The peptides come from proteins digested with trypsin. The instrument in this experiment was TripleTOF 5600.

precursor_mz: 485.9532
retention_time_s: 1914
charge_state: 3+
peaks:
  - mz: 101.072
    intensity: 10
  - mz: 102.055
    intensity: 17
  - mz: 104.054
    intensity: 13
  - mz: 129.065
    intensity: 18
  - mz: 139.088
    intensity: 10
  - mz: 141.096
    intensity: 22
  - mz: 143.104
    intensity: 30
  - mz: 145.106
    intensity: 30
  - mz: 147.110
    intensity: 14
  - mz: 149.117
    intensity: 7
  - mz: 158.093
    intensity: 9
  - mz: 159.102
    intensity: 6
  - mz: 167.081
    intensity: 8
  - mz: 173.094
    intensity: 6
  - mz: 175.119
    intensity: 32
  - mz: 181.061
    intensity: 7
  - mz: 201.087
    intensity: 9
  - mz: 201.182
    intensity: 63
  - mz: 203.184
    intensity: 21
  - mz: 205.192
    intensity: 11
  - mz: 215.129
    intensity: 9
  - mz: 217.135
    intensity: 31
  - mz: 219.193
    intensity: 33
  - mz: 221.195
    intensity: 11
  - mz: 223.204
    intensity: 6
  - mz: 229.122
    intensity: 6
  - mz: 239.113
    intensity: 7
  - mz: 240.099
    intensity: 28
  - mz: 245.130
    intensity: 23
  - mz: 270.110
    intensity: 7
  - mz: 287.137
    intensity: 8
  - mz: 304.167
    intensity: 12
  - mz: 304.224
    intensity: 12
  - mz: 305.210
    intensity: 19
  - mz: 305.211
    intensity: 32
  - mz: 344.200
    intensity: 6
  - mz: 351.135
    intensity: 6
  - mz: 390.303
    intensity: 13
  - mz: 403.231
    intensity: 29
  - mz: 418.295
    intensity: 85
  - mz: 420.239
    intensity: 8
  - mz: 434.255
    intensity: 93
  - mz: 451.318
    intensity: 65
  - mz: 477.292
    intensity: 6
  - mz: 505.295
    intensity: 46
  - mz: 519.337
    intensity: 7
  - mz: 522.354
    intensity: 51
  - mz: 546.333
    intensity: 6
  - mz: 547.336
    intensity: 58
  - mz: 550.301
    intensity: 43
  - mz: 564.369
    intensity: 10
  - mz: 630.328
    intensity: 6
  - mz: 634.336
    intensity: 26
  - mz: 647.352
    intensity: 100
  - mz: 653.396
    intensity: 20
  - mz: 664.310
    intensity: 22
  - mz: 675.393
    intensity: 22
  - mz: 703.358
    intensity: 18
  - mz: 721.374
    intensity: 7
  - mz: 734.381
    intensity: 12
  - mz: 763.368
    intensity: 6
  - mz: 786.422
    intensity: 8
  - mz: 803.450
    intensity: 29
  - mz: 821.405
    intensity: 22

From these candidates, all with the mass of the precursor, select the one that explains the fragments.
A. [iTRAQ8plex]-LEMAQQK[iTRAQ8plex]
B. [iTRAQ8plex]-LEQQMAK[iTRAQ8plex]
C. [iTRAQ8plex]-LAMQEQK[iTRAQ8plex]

B: [iTRAQ8plex]-LEQQMAK[iTRAQ8plex]. Matches among the b and y ions: 3 for A, 7 for B and 2 for C.

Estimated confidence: 0.99
What each peak is:
m/z 101.072: Imm-Q
m/z 102.055: Imm-E
m/z 104.054: Imm-M
m/z 305.211: intact tag
m/z 390.303: a1
m/z 418.295: b1
m/z 451.318: y1
m/z 519.337: a2
m/z 522.354: y2
m/z 547.336: b2
m/z 653.396: y3
m/z 675.393: b3
m/z 786.422: b4-NH3
m/z 803.450: b4